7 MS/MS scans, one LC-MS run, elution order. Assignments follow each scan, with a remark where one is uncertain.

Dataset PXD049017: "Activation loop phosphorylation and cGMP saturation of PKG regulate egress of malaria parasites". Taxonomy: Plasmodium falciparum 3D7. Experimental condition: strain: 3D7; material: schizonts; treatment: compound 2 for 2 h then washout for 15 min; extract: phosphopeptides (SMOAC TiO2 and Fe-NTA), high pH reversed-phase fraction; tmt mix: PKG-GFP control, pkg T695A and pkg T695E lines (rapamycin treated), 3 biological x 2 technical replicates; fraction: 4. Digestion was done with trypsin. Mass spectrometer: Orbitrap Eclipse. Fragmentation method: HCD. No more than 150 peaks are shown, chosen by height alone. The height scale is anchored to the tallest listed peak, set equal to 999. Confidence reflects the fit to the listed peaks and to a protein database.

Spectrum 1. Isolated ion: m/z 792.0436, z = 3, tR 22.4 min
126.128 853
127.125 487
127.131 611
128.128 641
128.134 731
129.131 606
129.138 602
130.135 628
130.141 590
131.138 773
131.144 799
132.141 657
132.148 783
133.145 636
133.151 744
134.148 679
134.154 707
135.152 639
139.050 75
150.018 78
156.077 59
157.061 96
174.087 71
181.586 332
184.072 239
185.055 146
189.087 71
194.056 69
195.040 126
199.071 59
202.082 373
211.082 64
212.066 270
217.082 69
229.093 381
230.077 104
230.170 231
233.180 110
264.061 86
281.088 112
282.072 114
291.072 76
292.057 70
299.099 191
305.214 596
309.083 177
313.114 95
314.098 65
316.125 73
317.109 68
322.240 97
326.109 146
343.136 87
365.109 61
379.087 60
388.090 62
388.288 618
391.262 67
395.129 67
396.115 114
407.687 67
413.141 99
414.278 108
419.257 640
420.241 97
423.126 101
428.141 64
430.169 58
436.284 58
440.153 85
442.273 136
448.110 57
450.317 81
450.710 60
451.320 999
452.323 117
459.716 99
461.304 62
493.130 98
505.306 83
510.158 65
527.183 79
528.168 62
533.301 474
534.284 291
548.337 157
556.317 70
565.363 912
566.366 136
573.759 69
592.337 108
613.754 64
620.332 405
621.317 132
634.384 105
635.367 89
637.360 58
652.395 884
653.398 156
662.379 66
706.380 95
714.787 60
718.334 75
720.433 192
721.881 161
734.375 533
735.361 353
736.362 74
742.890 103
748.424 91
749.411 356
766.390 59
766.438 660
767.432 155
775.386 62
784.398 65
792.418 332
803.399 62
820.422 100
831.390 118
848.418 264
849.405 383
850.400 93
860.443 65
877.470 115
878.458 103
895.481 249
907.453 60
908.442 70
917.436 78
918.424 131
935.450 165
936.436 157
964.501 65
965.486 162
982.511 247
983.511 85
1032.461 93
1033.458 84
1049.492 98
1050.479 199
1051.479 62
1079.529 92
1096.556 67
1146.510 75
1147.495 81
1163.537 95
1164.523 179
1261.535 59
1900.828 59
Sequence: (+304.21)-NNSN(+0.98)NSNNNNSENSNK(+304.21) [speculative, 35%] / (+304.21)-NN(+0.98)SNNSNNNNSENSNK(+304.21) [speculative, 25%] / (+304.21)-NNSNNSN(+0.98)NNNSENSNK(+304.21) [speculative, 20%] / (+304.21)-NNSNN(+0.98)SNNNNSENSNK(+304.21) [speculative, 5%] / another sequence or form [speculative, 15%]
The fragments leave the site open.
Neutral mass: 2373.109 Da
Assignments, assuming the first:
y1 451.320
y2 565.363
y3 652.395
y4 766.438
y5 895.481
y6 982.511
y7 1096.556
b1 419.257
b2 533.301
b3 620.332
b4 735.361
b5 849.405
b6 936.436
b7 1050.479
b8 1164.523
y2-17 548.337
y3-18 634.384
y3-17 635.367
y4-18 748.424
y4-17 749.411
y5-18 877.470
y5-17 878.458
y6-18 964.501
y6-17 965.486
y7-17 1079.529
b4-17 718.334
b5-18 831.390
b6-18 918.424
b7-18 1032.461
b8-18 1146.510
b8-17 1147.495
b9-17 1261.535
a1 391.262
a2 505.306
a3 592.337
a6 908.442
internal NS-28 174.087
internal NS-18 184.072
internal SE-28 189.087
internal SE-18 199.071
internal NS 202.082
internal SE 217.082
internal NN 229.093
internal N(+0.98)N 230.077
internal NSN(+0.98)-18 299.099
internal NSN 316.125
internal NSN(+0.98) 317.109
internal NNN 343.136
internal NSNN 430.169
tag ion 305.214
reporter ion 126.128
reporter ion 127.125
reporter ion 127.131
reporter ion 128.128
reporter ion 128.134
reporter ion 129.131
reporter ion 129.138
reporter ion 130.135
reporter ion 130.141
reporter ion 131.138
reporter ion 131.144
reporter ion 132.141
reporter ion 132.148
reporter ion 133.145
reporter ion 133.151
reporter ion 134.148
reporter ion 134.154
reporter ion 135.152
y1 13C 452.323
y2 13C 566.366
y3 13C 653.398
b4 13C 736.362
b5 13C 850.400
y6 13C 983.511
b7-18 13C 1033.458
b7 13C 1051.479

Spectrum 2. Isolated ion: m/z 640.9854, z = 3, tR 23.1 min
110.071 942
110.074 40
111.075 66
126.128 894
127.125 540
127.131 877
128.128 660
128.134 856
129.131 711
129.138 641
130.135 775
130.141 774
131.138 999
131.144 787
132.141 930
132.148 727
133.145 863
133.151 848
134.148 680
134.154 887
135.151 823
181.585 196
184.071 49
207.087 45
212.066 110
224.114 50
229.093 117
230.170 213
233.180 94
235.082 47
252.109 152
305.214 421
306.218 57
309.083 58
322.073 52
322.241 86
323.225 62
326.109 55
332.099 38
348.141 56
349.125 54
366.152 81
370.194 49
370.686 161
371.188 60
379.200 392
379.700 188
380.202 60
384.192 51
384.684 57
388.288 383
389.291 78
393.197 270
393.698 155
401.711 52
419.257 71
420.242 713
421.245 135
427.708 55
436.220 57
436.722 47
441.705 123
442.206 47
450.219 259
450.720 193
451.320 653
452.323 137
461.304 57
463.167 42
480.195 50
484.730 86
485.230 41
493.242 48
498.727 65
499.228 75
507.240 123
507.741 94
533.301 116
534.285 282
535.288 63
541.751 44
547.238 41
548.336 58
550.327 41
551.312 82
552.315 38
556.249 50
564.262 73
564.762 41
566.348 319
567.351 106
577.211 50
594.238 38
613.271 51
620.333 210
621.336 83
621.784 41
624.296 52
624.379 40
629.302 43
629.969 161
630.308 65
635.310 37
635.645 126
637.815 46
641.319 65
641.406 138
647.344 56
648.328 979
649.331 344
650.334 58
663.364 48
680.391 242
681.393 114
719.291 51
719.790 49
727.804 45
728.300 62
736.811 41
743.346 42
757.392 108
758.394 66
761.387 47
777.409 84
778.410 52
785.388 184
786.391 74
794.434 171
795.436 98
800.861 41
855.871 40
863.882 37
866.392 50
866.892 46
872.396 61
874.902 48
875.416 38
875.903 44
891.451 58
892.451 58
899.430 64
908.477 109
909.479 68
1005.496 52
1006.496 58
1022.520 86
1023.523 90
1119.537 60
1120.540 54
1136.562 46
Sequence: (+304.21)-N(+0.98)NNHNNNNNDK(+304.21) [fair, 70%] / (+304.21)-NN(+0.98)NHNNNNNDK(+304.21) [speculative, 20%] / (+304.21)-NNN(+0.98)HNNNNNDK(+304.21) [speculative, 5%]
The fragments leave the site open.
Neutral mass: 1919.934 Da
Assignments, assuming the first:
y1 451.320
y2 566.348
y3 680.391
y4 794.434
y5 908.477
y6 1022.520
y7 1136.562
b1 420.242
b2 534.285
b3 648.328
b4 785.388
b4^2 393.197
b5 899.430
b5^2 450.219
b6^2 507.240
b7^2 564.262
y2-18 548.336
y3-17 663.364
y4-17 777.409
y5-17 891.451
y6-17 1005.496
y7-17 1119.537
b4-18^2 384.192
b4-17^2 384.684
b5-17^2 441.705
b6-17^2 498.727
a3 620.333
a4 757.392
prec-17^3 635.310
internal NH-28 224.114
internal NN 229.093
internal NH 252.109
internal NNH 366.152
internal NNHN 480.195
imm H 110.071
tag ion 305.214
reporter ion 126.128
reporter ion 127.125
reporter ion 127.131
reporter ion 128.128
reporter ion 128.134
reporter ion 129.131
reporter ion 129.138
reporter ion 130.135
reporter ion 130.141
reporter ion 131.138
reporter ion 131.144
reporter ion 132.141
reporter ion 132.148
reporter ion 133.145
reporter ion 133.151
reporter ion 134.148
reporter ion 134.154
reporter ion 135.151
imm H 13C 111.075
tag ion 13C 306.218
b4^2 13C 393.698
b1 13C 421.245
b5-17^2 13C 442.206
b5^2 13C 450.720
y1 13C 452.323
b6-17^2 13C 499.228
b6^2 13C 507.741
b2 13C 535.288
b7^2 13C 564.762
y2 13C 567.351
a3 13C 621.336
b3 13C 649.331
b3 13C2 650.334
y3 13C 681.393
a4 13C 758.394
y4-17 13C 778.410
b4 13C 786.391
y4 13C 795.436
y5-17 13C 892.451
y5 13C 909.479
y6-17 13C 1006.496
y6 13C 1023.523
y7-17 13C 1120.540

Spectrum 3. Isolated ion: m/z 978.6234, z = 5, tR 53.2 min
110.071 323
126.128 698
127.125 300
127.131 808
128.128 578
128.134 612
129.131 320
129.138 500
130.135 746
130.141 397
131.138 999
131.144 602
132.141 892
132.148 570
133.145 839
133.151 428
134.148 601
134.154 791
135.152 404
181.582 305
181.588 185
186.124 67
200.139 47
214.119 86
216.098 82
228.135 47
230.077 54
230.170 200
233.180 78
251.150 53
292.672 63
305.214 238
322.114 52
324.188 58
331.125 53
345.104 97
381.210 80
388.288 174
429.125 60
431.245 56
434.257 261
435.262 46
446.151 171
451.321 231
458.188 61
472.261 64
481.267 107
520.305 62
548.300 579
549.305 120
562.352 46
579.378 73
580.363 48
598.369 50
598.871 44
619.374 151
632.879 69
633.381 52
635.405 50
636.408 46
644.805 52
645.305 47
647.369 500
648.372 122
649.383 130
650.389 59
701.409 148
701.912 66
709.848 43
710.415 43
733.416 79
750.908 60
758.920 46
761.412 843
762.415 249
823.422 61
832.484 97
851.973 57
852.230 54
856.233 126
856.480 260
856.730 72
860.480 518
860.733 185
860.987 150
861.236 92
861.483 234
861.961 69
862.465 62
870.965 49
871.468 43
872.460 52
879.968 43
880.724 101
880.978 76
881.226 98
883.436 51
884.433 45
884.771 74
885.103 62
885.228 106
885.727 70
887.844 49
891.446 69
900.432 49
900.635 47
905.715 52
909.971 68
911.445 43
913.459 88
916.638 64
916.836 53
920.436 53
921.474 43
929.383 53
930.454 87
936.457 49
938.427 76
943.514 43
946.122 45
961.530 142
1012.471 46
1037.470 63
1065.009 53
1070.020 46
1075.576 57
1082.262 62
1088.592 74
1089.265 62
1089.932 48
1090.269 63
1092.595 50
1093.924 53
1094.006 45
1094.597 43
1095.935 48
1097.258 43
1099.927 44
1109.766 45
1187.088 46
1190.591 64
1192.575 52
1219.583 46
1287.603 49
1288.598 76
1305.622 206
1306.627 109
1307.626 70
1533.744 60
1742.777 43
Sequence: (+304.21)-ENVNVTNDDINIHSM(+15.99)VSNHHS(+79.97)DHS(+79.97)DHS(+79.97)NK(+304.21)S(+79.97)EK(+304.21) [speculative, 20%] / (+304.21)-ENVNVTNDDINIHS(+79.97)M(+15.99)VS(+79.97)NHHS(+79.97)DHSDHSNK(+304.21)S(+79.97)EK(+304.21) [speculative, 10%] / (+304.21)-ENVNVTNDDINIHSM(+15.99)VS(+79.97)NHHSDHS(+79.97)DHS(+79.97)NK(+304.21)S(+79.97)EK(+304.21) [speculative, 10%] / (+304.21)-ENVNVTNDDINIHSM(+15.99)VS(+79.97)NHHS(+79.97)DHSDHS(+79.97)NK(+304.21)S(+79.97)EK(+304.21) [speculative, 10%] / another sequence or form [tentative, 50%]
The fragments leave the site open.
Neutral mass: 4888.081 Da
Assignments, assuming the first:
y1 451.321
y2 580.363
b1 434.257
b2 548.300
b3 647.369
b4 761.412
b5 860.480
b6 961.530
b7 1075.576
b8 1190.591
b9 1305.622
y2-18 562.352
y3-98 649.383
y5-98^2 598.369
b6-18 943.514
b9-18 1287.603
b9-17 1288.598
b13-17^2 883.436
a2 520.305
a3 619.374
a4 733.416
a5 832.484
internal NV-28 186.124
internal IN-28 200.139
internal NV 214.119
internal TN 216.098
internal IN 228.135
internal ND 230.077
internal IH 251.150
internal TND 331.125
internal NDD 345.104
internal TNDD 446.151
internal NDDI 458.188
imm H 110.071
tag ion 305.214
reporter ion 126.128
reporter ion 127.125
reporter ion 127.131
reporter ion 128.128
reporter ion 128.134
reporter ion 129.131
reporter ion 129.138
reporter ion 130.135
reporter ion 130.141
reporter ion 131.138
reporter ion 131.144
reporter ion 132.141
reporter ion 132.148
reporter ion 133.145
reporter ion 133.151
reporter ion 134.148
reporter ion 134.154
reporter ion 135.152
b1 13C 435.262
b2 13C 549.305
y5-98^2 13C 598.871
b3 13C 648.372
y3-98 13C 650.389
b4 13C 762.415
b9 13C 1306.627
b9 13C2 1307.626

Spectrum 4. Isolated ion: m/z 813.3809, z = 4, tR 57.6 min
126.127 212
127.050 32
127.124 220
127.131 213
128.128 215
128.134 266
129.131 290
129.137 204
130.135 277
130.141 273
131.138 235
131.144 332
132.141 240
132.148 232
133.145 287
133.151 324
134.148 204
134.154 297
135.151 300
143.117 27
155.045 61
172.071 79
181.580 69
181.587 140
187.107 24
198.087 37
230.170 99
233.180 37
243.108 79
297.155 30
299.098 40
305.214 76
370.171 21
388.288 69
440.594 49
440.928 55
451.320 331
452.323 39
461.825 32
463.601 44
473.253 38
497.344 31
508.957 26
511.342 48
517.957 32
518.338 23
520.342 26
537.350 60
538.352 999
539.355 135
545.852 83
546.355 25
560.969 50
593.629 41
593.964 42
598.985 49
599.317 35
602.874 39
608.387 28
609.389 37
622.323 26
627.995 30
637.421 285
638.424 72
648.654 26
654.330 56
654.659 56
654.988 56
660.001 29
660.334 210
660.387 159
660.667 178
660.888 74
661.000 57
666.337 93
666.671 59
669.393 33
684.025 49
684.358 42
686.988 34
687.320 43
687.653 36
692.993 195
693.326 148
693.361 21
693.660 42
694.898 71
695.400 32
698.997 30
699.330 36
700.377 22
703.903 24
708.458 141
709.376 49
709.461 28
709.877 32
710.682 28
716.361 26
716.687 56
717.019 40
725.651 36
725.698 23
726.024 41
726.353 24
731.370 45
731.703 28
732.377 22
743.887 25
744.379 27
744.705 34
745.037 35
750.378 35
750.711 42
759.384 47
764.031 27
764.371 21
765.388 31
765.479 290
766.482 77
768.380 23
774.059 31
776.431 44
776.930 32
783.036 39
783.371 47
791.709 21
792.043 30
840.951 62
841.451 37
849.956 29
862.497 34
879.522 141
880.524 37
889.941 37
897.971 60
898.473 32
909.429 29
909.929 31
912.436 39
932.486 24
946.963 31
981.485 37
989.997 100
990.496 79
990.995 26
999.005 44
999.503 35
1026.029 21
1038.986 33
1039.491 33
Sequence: (+304.21)-GRK(+304.21)AS(+79.97)NDS(+79.97)YENS(+79.97)DVNGAVSK(+304.21) [fair, 65%] / (+304.21)-GRK(+304.21)AS(+79.97)NDSY(+79.97)ENS(+79.97)DVNGAVSK(+304.21) [speculative, 30%]
The fragments leave the site open.
Neutral mass: 3249.494 Da
Assignments, assuming the first:
y1 451.320
y2 538.352
y3 637.421
y4 708.458
y5 765.479
y6 879.522
b2 518.338
b4^2 511.342
b7^2 709.376
b7^3 473.253
y2-18 520.342
y6-17 862.497
b5-98^2 545.852
b6-98^2 602.874
b7-98^2 660.387
b7-18^2 700.377
b8-98^2 743.887
b10-98^2 889.941
b11-98^2 946.963
internal NG 172.071
internal VS 187.107
internal NGA 243.108
tag ion 305.214
reporter ion 126.127
reporter ion 127.124
reporter ion 127.131
reporter ion 128.128
reporter ion 128.134
reporter ion 129.131
reporter ion 129.137
reporter ion 130.135
reporter ion 130.141
reporter ion 131.138
reporter ion 131.144
reporter ion 132.141
reporter ion 132.148
reporter ion 133.145
reporter ion 133.151
reporter ion 134.148
reporter ion 134.154
reporter ion 135.151
y1 13C 452.323
y2 13C 539.355
b5-98^2 13C 546.355
y3 13C 638.424
b7-98^2 13C 660.888
y4 13C 709.461
b7^2 13C 709.877
y5 13C 766.482
y6 13C 880.524

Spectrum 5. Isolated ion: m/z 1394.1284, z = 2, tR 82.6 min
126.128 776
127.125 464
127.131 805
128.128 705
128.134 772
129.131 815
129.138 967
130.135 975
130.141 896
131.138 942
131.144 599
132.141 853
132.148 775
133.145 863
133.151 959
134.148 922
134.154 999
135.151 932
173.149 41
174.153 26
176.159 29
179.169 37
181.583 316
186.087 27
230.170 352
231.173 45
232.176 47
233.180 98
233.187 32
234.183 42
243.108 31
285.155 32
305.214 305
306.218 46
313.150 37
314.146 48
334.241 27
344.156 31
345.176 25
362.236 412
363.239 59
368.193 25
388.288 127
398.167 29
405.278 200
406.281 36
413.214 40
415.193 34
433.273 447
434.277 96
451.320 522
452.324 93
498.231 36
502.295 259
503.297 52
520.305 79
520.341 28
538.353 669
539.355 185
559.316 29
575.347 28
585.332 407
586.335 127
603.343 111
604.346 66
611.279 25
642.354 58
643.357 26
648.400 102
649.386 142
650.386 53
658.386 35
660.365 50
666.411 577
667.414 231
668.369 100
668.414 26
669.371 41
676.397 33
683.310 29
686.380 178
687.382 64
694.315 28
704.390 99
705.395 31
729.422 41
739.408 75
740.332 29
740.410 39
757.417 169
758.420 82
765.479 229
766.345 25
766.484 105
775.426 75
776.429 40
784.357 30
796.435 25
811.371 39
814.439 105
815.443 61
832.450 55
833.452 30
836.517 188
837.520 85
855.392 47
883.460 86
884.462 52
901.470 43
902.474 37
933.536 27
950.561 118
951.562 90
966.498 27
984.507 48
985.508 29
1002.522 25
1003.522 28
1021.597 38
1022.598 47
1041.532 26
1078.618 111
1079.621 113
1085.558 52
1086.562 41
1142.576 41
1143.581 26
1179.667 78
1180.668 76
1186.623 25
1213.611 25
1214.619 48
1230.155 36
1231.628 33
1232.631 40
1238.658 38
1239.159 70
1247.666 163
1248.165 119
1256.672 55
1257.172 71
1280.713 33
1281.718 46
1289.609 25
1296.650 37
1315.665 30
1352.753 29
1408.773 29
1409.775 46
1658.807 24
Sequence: (+304.21)-GAS(+79.97)TTAGS(+79.97)T(+79.97)TGATTGANAVQSK(+304.21) [speculative, 25%] / (+304.21)-GAST(+79.97)TAGS(+79.97)T(+79.97)TGATTGANAVQSK(+304.21) [speculative, 20%] / (+304.21)-GAS(+79.97)TTAGS(+79.97)TT(+79.97)GATTGANAVQSK(+304.21) [speculative, 20%] / (+304.21)-GAST(+79.97)TAGS(+79.97)TT(+79.97)GATTGANAVQSK(+304.21) [speculative, 15%] / another sequence or form [speculative, 20%]
The fragments leave the site open.
Neutral mass: 2786.242 Da
Assignments, assuming the first:
y1 451.320
y2 538.353
y3 666.411
y4 765.479
y5 836.517
y6 950.561
y7 1021.597
y8 1078.618
y9 1179.667
y10 1280.713
y12 1408.773
b1 362.236
b2 433.273
y2-18 520.341
y3-18 648.400
y3-17 649.386
y6-17 933.536
b3-98 502.295
b4-98 603.343
b4-18 683.310
b5-98 704.390
b5-18 784.357
b6-98 775.426
b6-18 855.392
b7-98 832.450
a1 334.241
a2 405.278
internal AN 186.087
internal GAN 243.108
internal NAV 285.155
internal GANA 314.146
internal TGAN 344.156
internal NAVQ 413.214
tag ion 305.214
reporter ion 126.128
reporter ion 127.125
reporter ion 127.131
reporter ion 128.128
reporter ion 128.134
reporter ion 129.131
reporter ion 129.138
reporter ion 130.135
reporter ion 130.141
reporter ion 131.138
reporter ion 131.144
reporter ion 132.141
reporter ion 132.148
reporter ion 133.145
reporter ion 133.151
reporter ion 134.148
reporter ion 134.154
reporter ion 135.151
tag ion 13C 306.218
b1 13C 363.239
a2 13C 406.281
b2 13C 434.277
y1 13C 452.324
b3-98 13C 503.297
y2 13C 539.355
b4-98 13C 604.346
y3-17 13C 650.386
y3 13C 667.414
y3 13C2 668.414
b5-98 13C 705.395
y4 13C 766.484
b6-98 13C 776.429
b7-98 13C 833.452
y5 13C 837.520
y6 13C 951.562
y7 13C 1022.598
y8 13C 1079.621
y9 13C 1180.668
y10 13C 1281.718
y12 13C 1409.775

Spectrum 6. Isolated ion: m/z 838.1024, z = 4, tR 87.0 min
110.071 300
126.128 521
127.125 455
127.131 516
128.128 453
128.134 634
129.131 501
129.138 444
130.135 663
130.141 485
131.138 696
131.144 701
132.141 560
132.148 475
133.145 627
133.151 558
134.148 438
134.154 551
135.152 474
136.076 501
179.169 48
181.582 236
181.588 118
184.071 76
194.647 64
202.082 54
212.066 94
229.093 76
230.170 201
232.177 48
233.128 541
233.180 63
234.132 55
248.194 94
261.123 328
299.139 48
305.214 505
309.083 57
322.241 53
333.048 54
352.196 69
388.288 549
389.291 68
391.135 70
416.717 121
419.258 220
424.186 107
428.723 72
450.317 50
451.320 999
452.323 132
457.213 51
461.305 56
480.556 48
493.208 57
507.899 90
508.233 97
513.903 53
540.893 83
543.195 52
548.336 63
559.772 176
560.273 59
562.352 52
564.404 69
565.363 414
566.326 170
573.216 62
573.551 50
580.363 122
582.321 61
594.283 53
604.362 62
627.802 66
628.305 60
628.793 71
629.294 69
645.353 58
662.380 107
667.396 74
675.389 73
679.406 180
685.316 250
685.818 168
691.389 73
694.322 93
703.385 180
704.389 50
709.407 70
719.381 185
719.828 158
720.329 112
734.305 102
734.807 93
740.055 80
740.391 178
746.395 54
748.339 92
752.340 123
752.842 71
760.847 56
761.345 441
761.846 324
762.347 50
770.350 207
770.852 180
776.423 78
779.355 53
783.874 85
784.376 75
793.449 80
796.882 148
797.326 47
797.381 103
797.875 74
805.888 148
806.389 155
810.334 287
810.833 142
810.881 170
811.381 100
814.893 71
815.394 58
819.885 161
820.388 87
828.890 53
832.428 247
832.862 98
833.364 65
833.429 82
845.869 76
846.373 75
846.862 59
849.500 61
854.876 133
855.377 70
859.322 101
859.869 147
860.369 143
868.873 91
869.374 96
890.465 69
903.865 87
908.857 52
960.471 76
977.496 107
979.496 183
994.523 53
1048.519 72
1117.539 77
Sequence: (+304.21)-NFHEFS(+79.97)S(+79.97)HDS(+79.97)TVPYYSNNNNK(+304.21) [speculative, 20%] / (+304.21)-NFHEFS(+79.97)S(+79.97)HDSTVPY(+79.97)YSNNNNK(+304.21) [speculative, 15%] / (+304.21)-NFHEFS(+79.97)S(+79.97)HDST(+79.97)VPYYSNNNNK(+304.21) [speculative, 10%] / (+304.21)-NFHEFS(+79.97)S(+79.97)HDSTVPYY(+79.97)SNNNNK(+304.21) [speculative, 5%] / another sequence or form [tentative, 50%]
The fragments leave the site open.
Neutral mass: 3348.380 Da
Assignments, assuming the first:
y1 451.320
y2 565.363
y3 679.406
y4 793.449
y6 994.523
b1 419.258
b2 566.326
b3 703.385
b3^2 352.196
b4 832.428
b4^2 416.717
b5 979.496
y2-17 548.336
y3-17 662.380
y4-17 776.423
y5-17 890.465
y6-17 977.496
b6-98 1048.519
b9-98^2 734.305
a3 675.389
internal PYY 424.186
imm H 110.071
imm Y 136.076
tag ion 305.214
reporter ion 126.128
reporter ion 127.125
reporter ion 127.131
reporter ion 128.128
reporter ion 128.134
reporter ion 129.131
reporter ion 129.138
reporter ion 130.135
reporter ion 130.141
reporter ion 131.138
reporter ion 131.144
reporter ion 132.141
reporter ion 132.148
reporter ion 133.145
reporter ion 133.151
reporter ion 134.148
reporter ion 134.154
reporter ion 135.152
y1 13C 452.323
b3 13C 704.389
b9-98^2 13C 734.807
b4 13C 833.429

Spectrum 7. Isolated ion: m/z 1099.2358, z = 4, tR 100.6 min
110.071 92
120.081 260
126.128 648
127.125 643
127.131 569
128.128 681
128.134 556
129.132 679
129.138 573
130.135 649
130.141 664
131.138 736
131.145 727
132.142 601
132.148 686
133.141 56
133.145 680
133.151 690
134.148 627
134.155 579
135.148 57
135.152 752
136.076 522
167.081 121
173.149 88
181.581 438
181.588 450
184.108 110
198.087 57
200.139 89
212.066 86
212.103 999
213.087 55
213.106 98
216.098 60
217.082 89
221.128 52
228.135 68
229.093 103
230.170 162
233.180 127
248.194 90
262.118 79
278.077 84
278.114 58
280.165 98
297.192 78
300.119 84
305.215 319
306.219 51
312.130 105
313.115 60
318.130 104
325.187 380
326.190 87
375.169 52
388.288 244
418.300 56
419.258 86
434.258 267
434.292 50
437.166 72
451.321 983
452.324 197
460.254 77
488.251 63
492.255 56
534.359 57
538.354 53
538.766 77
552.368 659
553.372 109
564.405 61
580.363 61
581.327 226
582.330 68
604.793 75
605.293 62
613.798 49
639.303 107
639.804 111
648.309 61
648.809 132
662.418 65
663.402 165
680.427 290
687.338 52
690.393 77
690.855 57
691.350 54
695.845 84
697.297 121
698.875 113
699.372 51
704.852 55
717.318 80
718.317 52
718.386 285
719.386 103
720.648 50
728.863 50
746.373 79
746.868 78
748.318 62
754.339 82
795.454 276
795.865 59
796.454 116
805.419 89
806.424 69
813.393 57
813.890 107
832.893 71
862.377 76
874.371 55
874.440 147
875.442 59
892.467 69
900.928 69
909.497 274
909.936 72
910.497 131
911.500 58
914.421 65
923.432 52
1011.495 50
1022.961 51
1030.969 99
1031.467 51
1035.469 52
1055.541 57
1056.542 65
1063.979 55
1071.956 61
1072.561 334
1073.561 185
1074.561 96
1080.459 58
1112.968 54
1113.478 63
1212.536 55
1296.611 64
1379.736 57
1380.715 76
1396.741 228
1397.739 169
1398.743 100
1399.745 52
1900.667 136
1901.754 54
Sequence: (+304.21)-EFHSS(+79.97)HTNS(+79.97)ITNGYTDTFNNTYPNIYNDQTK(+304.21) with an M+2 precursor [speculative, 30%] / (+304.21)-EFHSS(+79.97)HT(+79.97)NSITNGYTDTFNNTYPNIYNDQTK(+304.21) with an M+2 precursor [speculative, 20%] / (+304.21)-EFHSSHT(+79.97)NS(+79.97)ITNGYTDTFNNTYPNIYNDQTK(+304.21) with an M+2 precursor [speculative, 15%] / another sequence or form [speculative, 35%]
The fragments leave the site open.
Neutral mass: 4392.914 Da (M+2 peak)
Assignments, assuming the first:
y1 451.321
y2 552.368
y3 680.427
y4 795.454
y5 909.497
y6 1072.561
y9 1396.741
y9^2 698.875
b1 434.258
b2 581.327
b3 718.386
b4 805.419
y1-17 434.292
y2-18 534.359
y3-18 662.418
y3-17 663.402
y5-17 892.467
y6-17 1055.541
b5-98 874.440
b6-98 1011.495
b8-98^2 613.798
b9-98^2 697.297
a3 690.393
internal PN-28 184.108
internal TN-18 198.087
internal NI-28 200.139
internal PN 212.103
internal TN 216.098
internal TD 217.082
internal NI 228.135
internal NN 229.093
internal FN 262.118
internal YN 278.114
internal TDT-18 300.119
internal TDT 318.130
internal PNI 325.187
internal YPN 375.169
internal GYTD 437.166
internal YPNI 488.251
internal PNIYND 717.318
imm H 110.071
imm F 120.081
imm Y 136.076
tag ion 305.215
reporter ion 126.128
reporter ion 127.125
reporter ion 127.131
reporter ion 128.128
reporter ion 128.134
reporter ion 129.132
reporter ion 129.138
reporter ion 130.135
reporter ion 130.141
reporter ion 131.138
reporter ion 131.145
reporter ion 132.142
reporter ion 132.148
reporter ion 133.141
reporter ion 133.145
reporter ion 133.151
reporter ion 134.148
reporter ion 134.155
reporter ion 135.148
reporter ion 135.152
internal PN 13C 213.106
tag ion 13C 306.219
internal PNI 13C 326.190
y1 13C 452.324
y2 13C 553.372
b2 13C 582.330
y9^2 13C 699.372
internal PNIYND 13C 718.317
b3 13C 719.386
y4 13C 796.454
b4 13C 806.424
b5-98 13C 875.442
y5 13C 910.497
y5 13C2 911.500
y6-17 13C 1056.542
y6 13C 1073.561
y6 13C2 1074.561
y9 13C 1397.739
y9 13C2 1398.743
y9 13C3 1399.745